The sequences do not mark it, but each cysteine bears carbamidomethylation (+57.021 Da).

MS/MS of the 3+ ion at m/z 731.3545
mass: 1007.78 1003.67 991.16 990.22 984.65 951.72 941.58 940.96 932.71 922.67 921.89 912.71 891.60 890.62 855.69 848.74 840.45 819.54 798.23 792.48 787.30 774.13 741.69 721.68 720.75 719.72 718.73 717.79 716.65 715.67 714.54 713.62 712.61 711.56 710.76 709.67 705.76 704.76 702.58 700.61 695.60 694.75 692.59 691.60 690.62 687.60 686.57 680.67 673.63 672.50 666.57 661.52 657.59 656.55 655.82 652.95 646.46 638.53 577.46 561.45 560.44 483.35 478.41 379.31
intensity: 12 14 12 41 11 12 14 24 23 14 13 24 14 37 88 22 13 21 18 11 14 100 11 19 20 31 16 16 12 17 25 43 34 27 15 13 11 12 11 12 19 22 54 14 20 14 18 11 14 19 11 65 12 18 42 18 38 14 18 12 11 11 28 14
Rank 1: (-17.03)-QVTGNYYPELASLNVEHFK, probability 0.90
Formula: C101H146N24O31; Backbone bonds with an ion: 6 of 18; Precursor neutral mass: 2191.042 Da
Annotation:
b5 483.35
y4 560.44
b6 646.46
y17³⁺ 661.52
y12²⁺ 692.59
y13²⁺ 774.13
y14²⁺ 855.69
y15²⁺ 912.71
y16²⁺ or b17-H2O²⁺ 940.96

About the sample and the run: Protein digestion was performed with trypsin. The peptides were measured on LTQ Orbitrap Velos. Fragment m/z values are accurate only to about 0.5.